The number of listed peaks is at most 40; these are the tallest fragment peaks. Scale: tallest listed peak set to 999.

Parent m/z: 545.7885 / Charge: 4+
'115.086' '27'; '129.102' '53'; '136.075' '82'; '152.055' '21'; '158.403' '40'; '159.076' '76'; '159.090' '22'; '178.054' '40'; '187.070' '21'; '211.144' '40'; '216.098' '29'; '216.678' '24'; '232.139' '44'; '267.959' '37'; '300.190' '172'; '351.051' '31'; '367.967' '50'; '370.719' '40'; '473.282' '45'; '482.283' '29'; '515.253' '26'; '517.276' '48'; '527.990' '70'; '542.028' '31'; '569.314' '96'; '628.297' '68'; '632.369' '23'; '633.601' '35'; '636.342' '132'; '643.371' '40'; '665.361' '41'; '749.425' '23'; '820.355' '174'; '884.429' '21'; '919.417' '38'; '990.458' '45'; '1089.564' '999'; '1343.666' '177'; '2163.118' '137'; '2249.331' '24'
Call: DALIRDKISNGNWQSHIGR, highly likely, 90%
Chemical formula: C93H150N32O29; Error: +0.1 ppm; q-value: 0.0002; Taxon: Escherichia coli; Observed mass: 2179.125 Da; Residues the ladder does not order: D1-A2, L3-I8, S9-Q14, H16-I17, G18-R19
What each peak is: y2 = 232.139; y4 = 482.283; y5 = 569.314; y11^2 = 628.297; y17^3 = 665.361; b2 = 187.070; a2 = 159.076; W immonium = 159.090

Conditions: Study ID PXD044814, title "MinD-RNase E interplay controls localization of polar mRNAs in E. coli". Derived from Escherichia coli. The sample: strain: chi1488 (minicell-producing); material: minicells (cell poles); extract: anti-GFP pull-down of MS2-GFP-bound RNA, on-bead tryptic digest. Digestion protease: trypsin. Note that the instrument was Q Exactive Plus. Fragment m/z values are singly charged equivalents where a charge could be assigned, and as recorded otherwise.